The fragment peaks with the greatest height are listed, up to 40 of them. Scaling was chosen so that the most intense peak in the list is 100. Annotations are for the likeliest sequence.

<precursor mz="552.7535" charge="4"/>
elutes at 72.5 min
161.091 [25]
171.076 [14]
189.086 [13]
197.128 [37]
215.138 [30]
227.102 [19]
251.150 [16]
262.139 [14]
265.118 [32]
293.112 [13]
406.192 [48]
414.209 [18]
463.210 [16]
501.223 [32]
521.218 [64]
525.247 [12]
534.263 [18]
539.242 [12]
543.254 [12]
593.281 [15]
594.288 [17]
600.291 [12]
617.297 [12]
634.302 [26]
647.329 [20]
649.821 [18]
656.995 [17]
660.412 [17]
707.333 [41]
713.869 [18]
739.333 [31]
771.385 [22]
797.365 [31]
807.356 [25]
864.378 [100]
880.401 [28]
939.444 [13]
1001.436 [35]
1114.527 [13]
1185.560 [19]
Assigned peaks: a2 161.091; b2-H2O 171.076; b2 189.086; y2 262.139; y4 406.192; internal YIH 414.209; y5 521.218; internal PEIGH 534.263; internal EYIH 543.254; y6 634.302; y13-CH4SO++ 707.333; y13++ 739.333; y7 797.365; y8-CH4SO 880.401
First choice: STEYIHPEIGHM[Oxidation]YLN[Deamidated]GSDK [0.85]; else another sequence or form [0.15]
Modifications: oxidation on M12 and deamidation on N15 | Molecular formula: C96H142N24O34S | Precursor error: +0.4 ppm | Intensity explained: 39% | From protein: Microtubule-associated protein futsch,Electromotor neuron-associated protein 2 (MEDL_48354, A0A8S3TQ29) | Residues: 306-324 | Taxon: Mytilus edulis | Precursor neutral mass: 2206.985 Da | Order not shown by the fragments: S1-T2, E3-H6, P7-M12, G16-S17, D18-K19

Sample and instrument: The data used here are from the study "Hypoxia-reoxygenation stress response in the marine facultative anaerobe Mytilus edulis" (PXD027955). The sample originates from Mytilus edulis. Experimental condition: material: digestive gland mitochondria; extract: phosphoprotein enrichment; treatment: normoxic control. The protease here was trypsin. These spectra were measured on Q Exactive.